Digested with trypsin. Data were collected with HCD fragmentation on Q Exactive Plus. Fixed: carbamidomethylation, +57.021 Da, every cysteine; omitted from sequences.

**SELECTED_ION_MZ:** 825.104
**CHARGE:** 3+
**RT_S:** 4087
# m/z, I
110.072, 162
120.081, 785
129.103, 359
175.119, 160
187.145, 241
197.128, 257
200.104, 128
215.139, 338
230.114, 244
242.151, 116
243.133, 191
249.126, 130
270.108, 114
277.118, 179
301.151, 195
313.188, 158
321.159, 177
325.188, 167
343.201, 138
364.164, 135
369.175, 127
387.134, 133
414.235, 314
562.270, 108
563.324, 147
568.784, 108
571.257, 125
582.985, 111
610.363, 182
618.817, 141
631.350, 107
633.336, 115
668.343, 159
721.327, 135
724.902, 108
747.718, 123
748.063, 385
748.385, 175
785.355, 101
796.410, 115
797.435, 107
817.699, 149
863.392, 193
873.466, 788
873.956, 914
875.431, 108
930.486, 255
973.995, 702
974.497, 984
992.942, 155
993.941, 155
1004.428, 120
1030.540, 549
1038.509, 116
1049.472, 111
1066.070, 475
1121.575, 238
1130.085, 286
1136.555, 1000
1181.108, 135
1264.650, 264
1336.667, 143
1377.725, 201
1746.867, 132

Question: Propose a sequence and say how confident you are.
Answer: ITQALSNPGDVIKPMFVINEMR - almost certain

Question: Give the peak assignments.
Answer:
ion	m/z
Imm-F	120.08
y_1	175.12
a_2	187.15
b_2-H2O	197.13
QA internal	200.10
b_2	215.14
TQ internal	230.11
PGD internal	270.11
TQA internal	301.15
QAL internal	313.19
b_3-H2O	325.19
b_3	343.20
PGDV internal	369.18
b_4	414.24
y_9(2+)	568.78
y_13(2+)	796.41
y_15(2+)	873.47
y_16(2+)	930.49
y_17(2+)	974.00
y_17(2+)+i	974.50
y_18(2+)	1030.54
y_19(2+)	1066.07
y_20-NH3(2+)	1121.58
y_20(2+)	1130.09
y_9	1136.56
y_10	1264.65
y_11	1377.73

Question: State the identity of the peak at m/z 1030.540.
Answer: m/z 1030.540: y_18(2+), the last 18 residues (LSNPGDVIKPMFVINEMR), charge 2+.

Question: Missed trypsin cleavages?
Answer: Count: 0.

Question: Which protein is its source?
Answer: Ubiquitin carboxyl-terminal hydrolase 42 (USP42, Q9H9J4), residues 163 to 184.